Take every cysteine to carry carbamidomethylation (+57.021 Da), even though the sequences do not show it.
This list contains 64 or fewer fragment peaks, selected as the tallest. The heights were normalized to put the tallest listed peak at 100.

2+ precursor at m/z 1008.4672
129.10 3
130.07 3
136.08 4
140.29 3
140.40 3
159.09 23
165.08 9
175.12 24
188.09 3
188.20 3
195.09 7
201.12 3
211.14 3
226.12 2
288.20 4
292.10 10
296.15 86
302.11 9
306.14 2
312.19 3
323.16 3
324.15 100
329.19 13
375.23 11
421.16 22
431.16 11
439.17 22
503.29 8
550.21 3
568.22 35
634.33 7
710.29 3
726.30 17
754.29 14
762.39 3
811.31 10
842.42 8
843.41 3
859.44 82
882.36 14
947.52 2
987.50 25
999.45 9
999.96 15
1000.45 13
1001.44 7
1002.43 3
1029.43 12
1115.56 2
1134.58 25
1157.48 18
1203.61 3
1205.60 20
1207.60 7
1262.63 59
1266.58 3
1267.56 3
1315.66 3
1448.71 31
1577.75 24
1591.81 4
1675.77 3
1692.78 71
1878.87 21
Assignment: HWN(deam)EWGAFQPQMQSLR, probability 99%
Modified residues: deamidation on N3
Elemental formula: C91H126N26O25S
Calculated monoisotopic mass: 2014.9108 Da
Mass error: +4.5 ppm
Backbone bonds with an ion: 15 of 15
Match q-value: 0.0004
Precursor neutral mass: 2014.920 Da
Assignments:
- 175.12: y1
- 288.20: y2
- 375.23: y3
- 503.29: y4
- 634.33: y5
- 762.39: y6
- 859.44: y7
- 987.50: y8
- 1134.58: y9
- 1205.60: y10
- 1262.63: y11
- 1448.71: y12
- 1577.75: y13
- 1692.78: y14
- 1878.87: y15
- 324.15: b2
- 439.17: b3
- 568.22: b4
- 754.29: b5
- 811.31: b6
- 882.36: b7
- 1029.43: b8
- 1157.48: b9
- 842.42: y7-NH3
- 1675.77: y14-NH3
- 306.14: b2-H2O
- 421.16: b3-H2O
- 550.21: b4-H2O
- 296.15: a2
- 726.30: a5
- 999.45: precursor-H2O++
- 201.12: int. SL
- 226.12: int. QP
- 302.11: int. WN(deam)
- 431.16: int. WN(deam)E
- 159.09: immonium W
- 999.96: precursor-H2O++ M+1

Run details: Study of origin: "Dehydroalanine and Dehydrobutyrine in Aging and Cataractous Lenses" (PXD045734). Sample source (organism): Homo sapiens. Conditions of this sample: material: lens fiber cells; extract: urea-insoluble fraction; lens region: inner nucleus. enzyme=trypsin. Mass spectrometer Q Exactive, fragmentation HCD.